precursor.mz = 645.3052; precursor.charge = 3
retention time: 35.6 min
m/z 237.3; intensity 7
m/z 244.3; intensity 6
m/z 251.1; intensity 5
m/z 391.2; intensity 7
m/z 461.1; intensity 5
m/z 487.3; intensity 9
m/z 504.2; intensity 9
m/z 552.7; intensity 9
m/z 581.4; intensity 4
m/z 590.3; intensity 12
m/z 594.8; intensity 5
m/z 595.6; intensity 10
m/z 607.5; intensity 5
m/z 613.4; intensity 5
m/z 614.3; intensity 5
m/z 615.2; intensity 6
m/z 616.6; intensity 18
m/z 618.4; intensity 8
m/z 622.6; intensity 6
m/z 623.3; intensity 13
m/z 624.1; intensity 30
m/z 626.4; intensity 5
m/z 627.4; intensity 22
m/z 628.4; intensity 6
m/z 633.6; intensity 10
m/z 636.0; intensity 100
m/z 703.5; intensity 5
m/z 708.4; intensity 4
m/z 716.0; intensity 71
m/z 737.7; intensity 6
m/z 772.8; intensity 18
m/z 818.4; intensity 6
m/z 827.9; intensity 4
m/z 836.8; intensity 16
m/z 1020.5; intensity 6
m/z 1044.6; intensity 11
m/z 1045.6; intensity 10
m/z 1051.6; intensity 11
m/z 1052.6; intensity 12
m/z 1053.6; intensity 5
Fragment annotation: 461.1 [y4], 590.3 [y5 +E], 703.5 [y6 +I], 818.4 [y7 +D], 716.0 [y12^2+], 772.8 [y13^2+ +L], 391.2 [b3 +M[+15.9949]DQ], 504.2 [b4 +L], 737.7 [b12^2+], 244.3 [y2-18], 487.3 [b4-17], 616.6 [b10^2+ or y10^2+], 836.8 [y14^2+ or b14^2+]
Candidates:
  M[+15.9949]DQLPTREEDIEQASR (confidence 0.90)
PTMs: oxidation on M1
Molecular formula: C77H128N24O32S
Theoretical neutral mass: 1932.8847 Da
Precursor mass error: +4.7 ppm
Explained intensity: 37%
Backbone bonds with an ion: 6 of 15
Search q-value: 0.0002
Protein: Transcriptional regulator (BAE27_14435, A0A1E7YT98)
Location: 1-16
Protein's organism: Acidithiobacillus caldus
Precursor neutral mass: 1932.894 Da
Residues whose order the peaks leave open: M1-Q3, P5-E9, Q13-R16

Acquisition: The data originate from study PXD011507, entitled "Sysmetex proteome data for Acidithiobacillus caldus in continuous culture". Species sampled: Acidithiobacillus caldus. Reference proteome of the acidophilic sulfur-oxidising bacterium Acidithiobacillus caldus grown axenically in continuous culture, part of a biomining project studying planktonic and biofilm cells of single and mixed acidophile cultures on chalcopyrite. Enzyme used for proteolysis: trypsin. MS/MS on LTQ Orbitrap Elite, fragmentation by CID. Fragment masses are of low resolution, good to about 0.5 m/z.